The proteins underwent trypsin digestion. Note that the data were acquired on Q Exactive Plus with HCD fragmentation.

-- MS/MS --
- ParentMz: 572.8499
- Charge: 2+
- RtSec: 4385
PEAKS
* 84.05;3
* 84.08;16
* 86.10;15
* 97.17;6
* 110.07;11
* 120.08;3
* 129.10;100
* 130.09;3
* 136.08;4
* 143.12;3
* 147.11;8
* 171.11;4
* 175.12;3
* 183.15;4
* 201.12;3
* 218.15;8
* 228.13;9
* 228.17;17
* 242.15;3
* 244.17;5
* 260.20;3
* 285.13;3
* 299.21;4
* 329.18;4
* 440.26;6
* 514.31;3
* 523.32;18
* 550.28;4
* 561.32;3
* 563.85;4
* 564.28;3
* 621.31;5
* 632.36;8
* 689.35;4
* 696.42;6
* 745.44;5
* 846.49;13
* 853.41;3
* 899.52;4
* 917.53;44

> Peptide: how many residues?
The peptide is 11 residues long.

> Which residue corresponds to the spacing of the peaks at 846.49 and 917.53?
A gap of 71.04 fits alanine (A), residue mass 71.04.

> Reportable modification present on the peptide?
No, none to report.

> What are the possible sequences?
VKATIATLEAK [confident, 99%]

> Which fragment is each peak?
y_1 = 147.11; y_2 = 218.15; y_5 = 561.32; y_6 = 632.36; y_7 = 745.44; y_8 = 846.49; y_9 = 917.53; y_10²⁺ = 523.32; b_2 = 228.17; b_3 = 299.21; y_1-H2O = 129.10; y_1-NH3 = 130.09; y_2-NH3 = 201.12; y_3-H2O = 329.18; y_9-H2O = 899.52; y_10-H2O²⁺ = 514.31; precursor-H2O²⁺ = 563.85; immonium E-H2O = 84.05; immonium K-NH3 = 84.08; immonium L/I = 86.10